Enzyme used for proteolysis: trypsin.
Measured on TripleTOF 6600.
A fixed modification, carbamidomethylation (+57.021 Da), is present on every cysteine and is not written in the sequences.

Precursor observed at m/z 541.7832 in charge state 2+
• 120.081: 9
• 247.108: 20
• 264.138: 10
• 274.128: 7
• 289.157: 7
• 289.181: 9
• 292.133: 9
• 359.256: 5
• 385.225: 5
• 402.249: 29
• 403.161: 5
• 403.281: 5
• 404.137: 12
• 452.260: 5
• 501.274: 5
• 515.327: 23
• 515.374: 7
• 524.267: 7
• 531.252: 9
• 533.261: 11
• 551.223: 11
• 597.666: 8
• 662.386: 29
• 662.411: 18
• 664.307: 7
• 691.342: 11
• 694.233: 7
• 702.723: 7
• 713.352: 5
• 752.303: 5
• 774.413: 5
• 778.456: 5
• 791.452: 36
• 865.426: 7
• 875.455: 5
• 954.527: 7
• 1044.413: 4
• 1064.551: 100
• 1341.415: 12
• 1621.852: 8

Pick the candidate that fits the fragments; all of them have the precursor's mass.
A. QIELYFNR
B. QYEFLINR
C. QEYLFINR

The answer is B, QYEFLINR. Series b and y, matched ions: 1 for A, 6 for B and 3 for C.

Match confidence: high, 99%
Ions assigned: immonium F = 120.081 | a2+ = 264.138 | y2+ = 289.157 | b2+ = 292.133 | y3-NH3+ = 385.225 | y3+ = 402.249 | b3-H2O+ = 403.161 | y4+ = 515.327 | b4-NH3+ = 551.223 | y5+ = 662.411 | b5-NH3+ = 664.307 | y6-NH3+ = 774.413 | y6+ = 791.452 | y7+ = 954.527